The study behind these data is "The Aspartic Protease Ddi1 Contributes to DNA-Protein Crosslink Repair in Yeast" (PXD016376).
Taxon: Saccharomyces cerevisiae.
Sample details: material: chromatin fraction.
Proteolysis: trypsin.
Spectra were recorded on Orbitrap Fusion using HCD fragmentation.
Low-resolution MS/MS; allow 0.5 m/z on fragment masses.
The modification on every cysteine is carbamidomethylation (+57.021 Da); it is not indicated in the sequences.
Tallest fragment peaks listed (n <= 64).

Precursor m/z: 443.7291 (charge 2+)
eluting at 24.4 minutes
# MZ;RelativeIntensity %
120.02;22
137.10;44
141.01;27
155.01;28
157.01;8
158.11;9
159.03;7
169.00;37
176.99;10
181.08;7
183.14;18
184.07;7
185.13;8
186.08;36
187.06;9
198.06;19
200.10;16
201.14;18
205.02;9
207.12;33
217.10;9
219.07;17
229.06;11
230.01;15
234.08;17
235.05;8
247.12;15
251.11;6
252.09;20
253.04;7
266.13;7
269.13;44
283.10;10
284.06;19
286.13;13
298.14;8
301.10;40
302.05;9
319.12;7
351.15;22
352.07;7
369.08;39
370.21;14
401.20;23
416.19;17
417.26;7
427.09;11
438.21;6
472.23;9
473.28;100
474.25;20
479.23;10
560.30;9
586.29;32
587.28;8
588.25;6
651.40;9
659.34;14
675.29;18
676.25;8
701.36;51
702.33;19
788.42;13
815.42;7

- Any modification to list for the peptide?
  Yes. Modification(s): a heavy SILAC label on K8.

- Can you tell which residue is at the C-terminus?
  Lysine, i.e. K.

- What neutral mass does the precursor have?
  885.444 Da. Working: subtract the proton mass 1.00728 from the m/z, then multiply by 2.

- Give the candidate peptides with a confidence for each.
  ANDIGFNK(+8) (firm, 99%)

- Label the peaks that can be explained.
  y1: 155.01
y2: 269.13
y3: 416.19
y4: 473.28
y5: 586.29
y6: 701.36
y6²⁺: 351.15
y7: 815.42
b2: 186.08
b3: 301.10
y1-H2O: 137.10
y2-H2O: 251.11
y2-NH3: 252.09
b2-NH3: 169.00
b3-H2O: 283.10
b3-NH3: 284.06
a2: 158.11
imm. F: 120.02
y3 M+1: 417.26
y4 M+1: 474.25
y5 M+1: 587.28
y6 M+1: 702.33